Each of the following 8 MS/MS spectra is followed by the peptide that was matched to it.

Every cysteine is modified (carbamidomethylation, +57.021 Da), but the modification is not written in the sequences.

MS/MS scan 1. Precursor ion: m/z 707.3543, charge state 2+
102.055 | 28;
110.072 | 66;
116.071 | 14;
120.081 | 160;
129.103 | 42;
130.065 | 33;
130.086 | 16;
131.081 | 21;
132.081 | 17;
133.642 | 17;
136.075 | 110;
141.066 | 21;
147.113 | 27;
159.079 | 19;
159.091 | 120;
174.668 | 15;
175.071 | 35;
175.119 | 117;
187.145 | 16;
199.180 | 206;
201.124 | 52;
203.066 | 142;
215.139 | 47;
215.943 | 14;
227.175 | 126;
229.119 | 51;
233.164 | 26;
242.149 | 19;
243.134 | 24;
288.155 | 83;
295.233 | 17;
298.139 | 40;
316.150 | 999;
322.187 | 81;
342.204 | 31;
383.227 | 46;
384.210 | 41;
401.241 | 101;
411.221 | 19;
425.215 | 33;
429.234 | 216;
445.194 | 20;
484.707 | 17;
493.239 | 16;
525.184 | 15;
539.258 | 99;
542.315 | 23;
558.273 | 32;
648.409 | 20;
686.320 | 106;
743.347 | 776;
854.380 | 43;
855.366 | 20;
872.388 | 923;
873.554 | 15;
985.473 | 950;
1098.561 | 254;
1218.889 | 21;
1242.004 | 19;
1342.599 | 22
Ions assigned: y1 +R (175.119); y3 +SY (425.215); y4 +N (539.258); y5 +F (686.320); y6 +G (743.347); y7 +E (872.388); y8 +L (985.473); y8++ (493.239); y9 +L (1098.561); b2 +SD (203.066); b3 +L (316.150); b4 +L (429.234); b5 +L (542.315); y7-H2O (854.380); y7-NH3 (855.366); b3-H2O (298.139); b4-H2O (411.221); a2 (175.071); a3 (288.155); a4 (401.241); LL-CO internal (199.180); DL-CO internal (201.124); LE-CO internal (215.139); LL internal (227.175); DL internal (229.119); LE internal (243.134); DLL internal (342.204); imm E (102.055); imm F (120.081); imm Y (136.075)
Matches:
1) SDLLLEGFNSYR (prob. 99%)
PTMs: none; Error: +0.3 ppm; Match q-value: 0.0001; From protein: Myosin-10 isoform X1 (myh10, A0A8M3BA62); Species: Danio rerio

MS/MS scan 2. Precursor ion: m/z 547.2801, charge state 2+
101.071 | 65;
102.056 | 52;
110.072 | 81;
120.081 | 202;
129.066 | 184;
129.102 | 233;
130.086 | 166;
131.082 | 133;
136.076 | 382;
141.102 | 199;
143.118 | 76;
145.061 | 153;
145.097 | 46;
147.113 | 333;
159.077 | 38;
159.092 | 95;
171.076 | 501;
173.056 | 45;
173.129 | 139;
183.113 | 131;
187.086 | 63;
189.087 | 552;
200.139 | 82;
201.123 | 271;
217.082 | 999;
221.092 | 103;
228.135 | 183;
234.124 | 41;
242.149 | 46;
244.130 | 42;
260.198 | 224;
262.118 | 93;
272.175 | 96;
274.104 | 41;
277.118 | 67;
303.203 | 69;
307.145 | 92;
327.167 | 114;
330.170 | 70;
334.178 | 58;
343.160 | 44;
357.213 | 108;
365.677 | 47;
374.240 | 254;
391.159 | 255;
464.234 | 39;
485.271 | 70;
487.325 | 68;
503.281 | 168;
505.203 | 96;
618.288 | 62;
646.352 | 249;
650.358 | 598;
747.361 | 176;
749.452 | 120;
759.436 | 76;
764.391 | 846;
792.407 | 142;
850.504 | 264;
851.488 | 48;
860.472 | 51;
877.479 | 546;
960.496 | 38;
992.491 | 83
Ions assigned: y1 +K (147.113); y2 +L (260.198); y3 +N (374.240); y4 +E (503.281); y5 +F (650.358); y6 +N (764.391); y7 +L (877.479); y8 +D (992.491); b2 +TD (217.082); b3 +L (330.170); y1-H2O (129.102); y1-NH3 (130.086); y3-NH3 (357.213); y4-H2O (485.271); y6-NH3 (747.361); a2 (189.087); LN-CO internal (200.139); LN internal (228.135); NF-CO internal (234.124); NF internal (262.118); FE internal (277.118); DLN internal (343.160); NFE internal (391.159); NFEN internal (505.203); imm E (102.056); imm F (120.081)
Matches:
1) TDLNFENLK (prob. 99%)
PTMs: none; Error: +0.5 ppm; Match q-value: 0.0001; From protein: creatine kinase (ckma, A2BHA3); Species: Danio rerio

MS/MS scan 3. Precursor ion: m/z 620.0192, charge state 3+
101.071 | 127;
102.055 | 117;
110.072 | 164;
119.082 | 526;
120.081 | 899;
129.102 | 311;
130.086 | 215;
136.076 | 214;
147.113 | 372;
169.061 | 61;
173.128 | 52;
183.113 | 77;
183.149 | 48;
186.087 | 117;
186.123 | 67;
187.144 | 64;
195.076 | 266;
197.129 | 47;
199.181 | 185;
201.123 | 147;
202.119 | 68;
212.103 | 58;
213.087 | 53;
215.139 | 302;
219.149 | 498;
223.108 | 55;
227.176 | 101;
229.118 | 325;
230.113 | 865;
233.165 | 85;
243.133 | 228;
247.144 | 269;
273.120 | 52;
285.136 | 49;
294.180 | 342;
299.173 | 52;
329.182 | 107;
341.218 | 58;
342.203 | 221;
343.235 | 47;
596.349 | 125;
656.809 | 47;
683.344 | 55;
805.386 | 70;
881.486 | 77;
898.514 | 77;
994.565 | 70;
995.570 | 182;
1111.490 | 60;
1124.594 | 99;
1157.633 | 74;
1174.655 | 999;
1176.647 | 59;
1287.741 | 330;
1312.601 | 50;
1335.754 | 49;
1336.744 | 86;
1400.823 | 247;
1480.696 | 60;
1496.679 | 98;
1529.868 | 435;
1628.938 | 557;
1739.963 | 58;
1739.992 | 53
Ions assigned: y1 +K (147.113); y2 +F (294.180); y10 (1174.655); y11 +L (1287.741); y12 +I (1400.823); y13 +E (1529.868); y14 +V (1628.938); b2 +TQ (230.113); b3 +V (329.182); y1-H2O (129.102); y1-NH3 (130.086); y10-NH3 (1157.633); y15-NH3 (1739.963); b2-H2O (212.103); b2-NH3 (213.087); a2 (202.119); TV-CO internal (173.128); TV-H2O internal (183.113); QG internal (186.087); IL-CO internal (199.181); TV internal (201.123); EI-CO internal (215.139); IL internal (227.176); VE internal (229.118); EI internal (243.133); VEI internal (342.203); imm Q (101.071); imm E (102.055); imm F (120.081)
Matches:
1) TQVEILPQGRETVIFK (prob. 90%)
PTMs: none; Error: -0.1 ppm; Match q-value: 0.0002; From protein: Macrophage-capping protein (capgb, A0A8M9PW43); Species: Danio rerio

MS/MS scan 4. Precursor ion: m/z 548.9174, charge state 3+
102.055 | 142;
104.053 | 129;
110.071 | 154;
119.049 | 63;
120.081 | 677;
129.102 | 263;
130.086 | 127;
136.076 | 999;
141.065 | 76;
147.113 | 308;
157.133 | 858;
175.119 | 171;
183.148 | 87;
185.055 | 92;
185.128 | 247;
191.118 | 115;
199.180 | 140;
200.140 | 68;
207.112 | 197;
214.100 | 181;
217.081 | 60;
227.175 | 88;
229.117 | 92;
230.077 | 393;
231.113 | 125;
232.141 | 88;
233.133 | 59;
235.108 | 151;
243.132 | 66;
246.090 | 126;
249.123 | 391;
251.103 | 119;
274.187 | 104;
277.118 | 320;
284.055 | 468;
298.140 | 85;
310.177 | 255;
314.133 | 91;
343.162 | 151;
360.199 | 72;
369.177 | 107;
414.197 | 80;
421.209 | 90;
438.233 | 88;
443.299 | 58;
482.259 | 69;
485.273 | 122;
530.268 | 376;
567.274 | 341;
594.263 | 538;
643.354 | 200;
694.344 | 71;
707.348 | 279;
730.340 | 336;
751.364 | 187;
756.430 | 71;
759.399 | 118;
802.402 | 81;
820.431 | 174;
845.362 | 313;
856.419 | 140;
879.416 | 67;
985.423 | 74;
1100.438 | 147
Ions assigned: y1 +K (147.113); y2 +Y (310.177); y3 +Q (438.233); y4 +E (567.274); y5 +Y (730.340); y6 +D (845.362); b2 +AL (185.128); b4 +DN (414.197); y1-H2O (129.102); y1-NH3 (130.086); y3-NH3 (421.209); y8-H2O (985.423); y9-H2O (1100.438); a2 (157.133); LDN internal (343.162); imm E (102.055); imm Y (136.076)
Matches:
1) ALDNLDGTDYEQYK (prob. 99%)
PTMs: none; Error: -0.7 ppm; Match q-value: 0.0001; From protein: Apolipoprotein A-Ia (apoa1a, O42363); Species: Danio rerio

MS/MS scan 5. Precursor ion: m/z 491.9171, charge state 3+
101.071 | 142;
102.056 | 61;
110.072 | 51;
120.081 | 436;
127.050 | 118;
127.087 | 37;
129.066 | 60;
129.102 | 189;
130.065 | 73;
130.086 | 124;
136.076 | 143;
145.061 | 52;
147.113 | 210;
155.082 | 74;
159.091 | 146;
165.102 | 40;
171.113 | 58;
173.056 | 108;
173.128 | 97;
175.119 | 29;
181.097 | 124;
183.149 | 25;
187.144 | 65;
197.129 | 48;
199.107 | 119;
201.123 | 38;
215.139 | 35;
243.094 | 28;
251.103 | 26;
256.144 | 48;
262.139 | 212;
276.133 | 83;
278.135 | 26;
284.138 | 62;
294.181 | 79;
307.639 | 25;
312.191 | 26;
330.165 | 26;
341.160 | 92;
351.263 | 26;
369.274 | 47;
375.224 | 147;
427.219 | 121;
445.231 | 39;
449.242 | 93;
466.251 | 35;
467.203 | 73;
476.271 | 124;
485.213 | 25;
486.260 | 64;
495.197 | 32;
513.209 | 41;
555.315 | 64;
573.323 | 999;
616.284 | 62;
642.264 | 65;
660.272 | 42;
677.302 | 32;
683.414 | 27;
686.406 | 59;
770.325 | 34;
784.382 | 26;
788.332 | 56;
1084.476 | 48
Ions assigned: y1 +K (147.113); y2 +D (262.139); y3 +I (375.224); y4 +T (476.271); y5 +P (573.323); y6 +I (686.406); b2 +GD (173.056); b5 +GPW (513.209); b6 +F (660.272); b7 +Q (788.332); y1-H2O (129.102); y1-NH3 (130.086); y5-H2O (555.315); b5-H2O (495.197); b6-H2O (642.264); b7-H2O (770.325); a2 (145.061); a5 (485.213); GP-CO internal (127.087); GP internal (155.082); PT-CO internal (171.113); PT-H2O internal (181.097); TI-CO internal (187.144); TI-H2O internal (197.129); PT internal (199.107); TI internal (215.139); PW-CO internal (256.144); FQ internal (276.133); PW internal (284.138); IPT-H2O internal (294.181); IPT internal (312.191); TID internal (330.165); GPW internal (341.160); PTID internal (427.219); imm Q (101.071); imm F (120.081); imm W (159.091)
Matches:
1) GDGPWFQIPTIDK (prob. 99%)
PTMs: none; Error: -0.3 ppm; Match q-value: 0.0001; From protein: NADH dehydrogenase [ubiquinone] 1 beta subcomplex subunit 5, mitochondrial isoform X1 (ndufb5, A0AC58JSR1); Species: Danio rerio

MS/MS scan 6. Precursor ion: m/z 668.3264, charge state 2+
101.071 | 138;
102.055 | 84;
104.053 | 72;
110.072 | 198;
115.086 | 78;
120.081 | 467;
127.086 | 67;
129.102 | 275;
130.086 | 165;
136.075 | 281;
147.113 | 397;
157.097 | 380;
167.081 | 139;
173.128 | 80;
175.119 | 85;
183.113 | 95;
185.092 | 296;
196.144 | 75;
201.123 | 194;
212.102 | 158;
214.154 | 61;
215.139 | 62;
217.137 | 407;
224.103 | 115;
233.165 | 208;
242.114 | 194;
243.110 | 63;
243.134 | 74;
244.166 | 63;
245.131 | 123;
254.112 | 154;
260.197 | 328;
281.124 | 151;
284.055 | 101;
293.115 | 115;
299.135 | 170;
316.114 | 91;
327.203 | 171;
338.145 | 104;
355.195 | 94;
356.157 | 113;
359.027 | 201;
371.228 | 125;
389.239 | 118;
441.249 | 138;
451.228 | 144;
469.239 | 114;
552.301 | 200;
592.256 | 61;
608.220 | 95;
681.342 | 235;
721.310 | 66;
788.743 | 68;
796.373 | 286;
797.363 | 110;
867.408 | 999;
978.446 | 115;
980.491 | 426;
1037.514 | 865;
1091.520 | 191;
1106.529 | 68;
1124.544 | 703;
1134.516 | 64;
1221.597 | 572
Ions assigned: y1 +K (147.113); y2 +L (260.197); y3 +E (389.239); y4 +Y (552.301); y5 +E (681.342); y6 +D (796.373); y7 +A (867.408); y8 +L (980.491); y9 +G (1037.514); y10 +S (1124.544); y11 +P (1221.597); b3 +GGP (212.102); b4 +S (299.135); b5 +G (356.157); b6 +L (469.239); y1-H2O (129.102); y1-NH3 (130.086); y3-H2O (371.228); y10-H2O (1106.529); b4-H2O (281.124); b5-H2O (338.145); b6-H2O (451.228); PS-CO internal (157.097); PS-H2O internal (167.081); PS internal (185.092); EL-CO internal (215.139); GPS-H2O internal (224.103); GPS internal (242.114); EL internal (243.134); EY internal (293.115); ADE internal (316.114); PSGL internal (355.195); imm E (102.055); imm Y (136.075)
Matches:
1) GGPSGLADEYELK (prob. 99%)
PTMs: none; Error: +2.1 ppm; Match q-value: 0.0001; From protein: Vimentin isoform X1 (LOC572200, A0AC58I9Y7); Species: Danio rerio

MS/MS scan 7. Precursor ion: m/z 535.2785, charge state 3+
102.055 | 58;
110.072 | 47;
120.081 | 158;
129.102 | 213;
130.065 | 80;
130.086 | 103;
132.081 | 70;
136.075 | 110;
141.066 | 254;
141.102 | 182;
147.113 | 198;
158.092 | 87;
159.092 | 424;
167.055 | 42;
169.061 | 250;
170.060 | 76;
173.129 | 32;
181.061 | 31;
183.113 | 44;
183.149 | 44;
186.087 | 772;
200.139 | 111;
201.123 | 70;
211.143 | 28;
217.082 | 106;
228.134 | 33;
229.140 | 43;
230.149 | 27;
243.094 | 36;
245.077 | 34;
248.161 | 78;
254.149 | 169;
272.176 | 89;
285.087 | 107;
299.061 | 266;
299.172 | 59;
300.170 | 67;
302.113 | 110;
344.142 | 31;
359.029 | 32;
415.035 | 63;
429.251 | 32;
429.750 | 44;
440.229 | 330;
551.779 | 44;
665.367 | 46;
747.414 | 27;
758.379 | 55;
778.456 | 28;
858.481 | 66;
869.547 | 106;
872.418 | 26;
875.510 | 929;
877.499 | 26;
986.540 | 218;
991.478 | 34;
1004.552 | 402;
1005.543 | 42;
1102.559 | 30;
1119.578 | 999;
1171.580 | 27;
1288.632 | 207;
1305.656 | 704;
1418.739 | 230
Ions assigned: y1 +K (147.113); y2 +T (248.161); y5 +RFN (665.367); y6 +I (778.456); y7 +P (875.510); y8 +E (1004.552); y9 +D (1119.578); y10 +W (1305.656); y11 +L (1418.739); b2 +AN (186.087); b3 +L (299.172); y1-H2O (129.102); y1-NH3 (130.086); y2-H2O (230.149); y7-NH3 (858.481); y7-H2O++ (429.251); y7-NH3++ (429.750); y8-H2O (986.540); y9-NH3 (1102.559); y9-NH3++ (551.779); y10-NH3 (1288.632); y12-NH3++ (758.379); b2-NH3 (169.061); a2 (158.092); PI-CO internal (183.149); NL-CO internal (200.139); PI internal (211.143); DE-CO internal (217.082); NL internal (228.134); DE internal (245.077); LW-CO internal (272.176); LW internal (300.170); WD internal (302.113); imm E (102.055); imm F (120.081); imm W (159.092)
Matches:
1) ANLWDEPIRFNTK (prob. 99%)
PTMs: none; Error: -1.1 ppm; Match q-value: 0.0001; From protein: Fibroblast growth factor-binding protein 2b isoform X1 (fgfbp2b, A0AC58J152); Species: Danio rerio

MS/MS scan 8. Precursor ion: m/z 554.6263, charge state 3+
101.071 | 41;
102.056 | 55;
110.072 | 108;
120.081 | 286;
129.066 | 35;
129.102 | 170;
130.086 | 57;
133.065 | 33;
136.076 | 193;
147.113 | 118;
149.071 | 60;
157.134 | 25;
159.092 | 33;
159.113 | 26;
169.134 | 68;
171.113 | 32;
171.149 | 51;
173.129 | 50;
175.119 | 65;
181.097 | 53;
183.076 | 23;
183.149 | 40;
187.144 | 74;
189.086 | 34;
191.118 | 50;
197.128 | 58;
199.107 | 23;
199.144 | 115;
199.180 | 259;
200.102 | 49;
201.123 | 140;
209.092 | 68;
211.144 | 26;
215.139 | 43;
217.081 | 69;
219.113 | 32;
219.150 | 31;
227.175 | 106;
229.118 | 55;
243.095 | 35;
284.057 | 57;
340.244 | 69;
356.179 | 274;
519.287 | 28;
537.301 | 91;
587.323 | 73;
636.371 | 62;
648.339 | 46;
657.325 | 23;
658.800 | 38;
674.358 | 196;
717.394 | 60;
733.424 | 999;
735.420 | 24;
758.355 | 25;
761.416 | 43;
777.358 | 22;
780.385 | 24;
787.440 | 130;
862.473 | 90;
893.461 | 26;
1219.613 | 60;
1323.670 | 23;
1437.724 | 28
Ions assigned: y1 +R (175.119); y5 (587.323); y6 +S (674.358); y7 +L (787.440); b2 +AQ (200.102); y6-NH3 (657.325); b2-NH3 (183.076); b8-H2O (758.355); imm Q (101.071); imm E (102.056); imm F (120.081)
Matches:
1) AQAEFATGVLSNQAVR (prob. 90%)
PTMs: none; Error: +2.3 ppm; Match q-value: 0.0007; From protein: Secretory carrier-associated membrane protein (scamp3, Q5U3I3); Species: Danio rerio

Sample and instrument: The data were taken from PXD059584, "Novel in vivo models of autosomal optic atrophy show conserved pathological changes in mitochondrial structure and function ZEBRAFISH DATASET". Sample organism: Danio rerio. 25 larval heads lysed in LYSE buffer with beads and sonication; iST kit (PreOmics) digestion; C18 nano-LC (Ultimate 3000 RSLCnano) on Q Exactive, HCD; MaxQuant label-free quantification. Proteolysis: trypsin. The measurements were made on Q Exactive. Note that fragments of known charge are reported as if singly charged.